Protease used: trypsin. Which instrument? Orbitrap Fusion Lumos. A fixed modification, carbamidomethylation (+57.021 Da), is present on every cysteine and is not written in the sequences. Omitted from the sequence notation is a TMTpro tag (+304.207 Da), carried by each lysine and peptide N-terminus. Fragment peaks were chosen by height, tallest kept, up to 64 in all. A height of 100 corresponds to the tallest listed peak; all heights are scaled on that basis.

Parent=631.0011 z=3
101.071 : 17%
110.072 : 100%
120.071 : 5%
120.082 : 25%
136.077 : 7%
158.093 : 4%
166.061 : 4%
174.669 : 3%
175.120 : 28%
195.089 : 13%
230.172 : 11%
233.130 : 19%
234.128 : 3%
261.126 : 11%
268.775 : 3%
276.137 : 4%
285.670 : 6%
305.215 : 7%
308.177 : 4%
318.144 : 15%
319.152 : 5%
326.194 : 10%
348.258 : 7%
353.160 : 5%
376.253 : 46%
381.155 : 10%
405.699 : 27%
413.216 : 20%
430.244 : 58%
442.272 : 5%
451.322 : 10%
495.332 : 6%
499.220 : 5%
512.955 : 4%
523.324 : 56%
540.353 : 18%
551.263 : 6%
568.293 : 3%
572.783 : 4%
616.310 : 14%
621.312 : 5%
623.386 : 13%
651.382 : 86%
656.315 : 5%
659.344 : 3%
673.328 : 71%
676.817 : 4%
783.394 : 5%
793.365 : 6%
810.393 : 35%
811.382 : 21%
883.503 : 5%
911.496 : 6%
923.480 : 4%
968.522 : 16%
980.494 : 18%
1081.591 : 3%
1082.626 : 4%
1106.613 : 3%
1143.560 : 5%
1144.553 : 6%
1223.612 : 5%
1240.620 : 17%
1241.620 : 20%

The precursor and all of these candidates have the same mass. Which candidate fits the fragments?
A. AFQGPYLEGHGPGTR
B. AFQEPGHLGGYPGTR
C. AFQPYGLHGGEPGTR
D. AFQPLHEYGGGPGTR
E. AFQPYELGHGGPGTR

C
Ion types: b and y; matched: 11 for A, 6 for B, 15 for C, 7 for D and 9 for E.

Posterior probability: 0.99
Fragment ions: y1 (175.120), y4 (430.244), y6 (616.310), y7 (673.328), y8 (810.393), y8²⁺ (405.699), y9 (923.480), y10 (980.494), y11 (1143.560), y12 (1240.620), b1 (376.253), b2 (523.324), b3 (651.382), b5 (911.496), b6 (968.522), y1-NH3 (158.093), y4-NH3 (413.216), y8-NH3 (793.365), a1 (348.258), a2 (495.332), a3 (623.386), a5 (883.503), int. HG (195.089), int. PY-CO (233.130), int. PY (261.126), int. FQ (276.137), int. PYG (318.144), int. HGGE (381.155), int. PYGLH (568.293), immonium Q (101.071), immonium H (110.072), immonium F (120.082), immonium Y (136.077), whole tag (305.215), y11 isotope (1144.553), y12 isotope (1241.620)